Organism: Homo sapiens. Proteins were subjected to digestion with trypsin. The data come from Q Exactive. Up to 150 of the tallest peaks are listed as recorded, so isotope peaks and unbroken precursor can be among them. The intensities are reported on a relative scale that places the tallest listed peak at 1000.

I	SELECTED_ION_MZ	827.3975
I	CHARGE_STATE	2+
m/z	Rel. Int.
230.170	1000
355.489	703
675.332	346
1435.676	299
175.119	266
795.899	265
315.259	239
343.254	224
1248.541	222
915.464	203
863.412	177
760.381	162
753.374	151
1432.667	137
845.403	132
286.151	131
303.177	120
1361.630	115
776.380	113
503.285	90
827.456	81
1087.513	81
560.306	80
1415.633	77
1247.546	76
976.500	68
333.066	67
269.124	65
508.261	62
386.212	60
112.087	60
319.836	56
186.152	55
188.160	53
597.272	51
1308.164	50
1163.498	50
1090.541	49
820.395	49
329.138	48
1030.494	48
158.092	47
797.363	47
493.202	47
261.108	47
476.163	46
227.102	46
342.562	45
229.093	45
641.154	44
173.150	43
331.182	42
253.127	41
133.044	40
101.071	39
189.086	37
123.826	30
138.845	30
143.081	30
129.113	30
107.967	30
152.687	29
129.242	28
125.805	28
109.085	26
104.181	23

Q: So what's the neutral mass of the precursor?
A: Using (m/z − 1.00728) × 2, the mass is 1652.780 Da.

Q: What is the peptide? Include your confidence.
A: [+229.1629]-LC[+57.0215]GDTSLNNM[+15.9949]QR
P(correct): 99%

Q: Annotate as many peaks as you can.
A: 230.170 intact tag, 675.332 b4+, 175.119 y1+, 315.259 a1+, 343.254 b1+, 915.464 y8-CH4SO+, 863.412 b6+, 845.403 b6-H2O+, 286.151 y2-NH3+, 303.177 y2+, 776.380 b5+, 503.285 b2+, 1087.513 y10-CH4SO+, 560.306 b3+, 1247.546 y11-CH4SO+, 976.500 b7+, 386.212 y3-CH4SO+, 112.087 imm. R-NH3, 1090.541 b8+, 1030.494 y9-CH4SO+, 158.092 y1-NH3+, 133.044 imm. C(cam), 101.071 imm. Q, 129.113 imm. R

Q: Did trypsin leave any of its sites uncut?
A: None.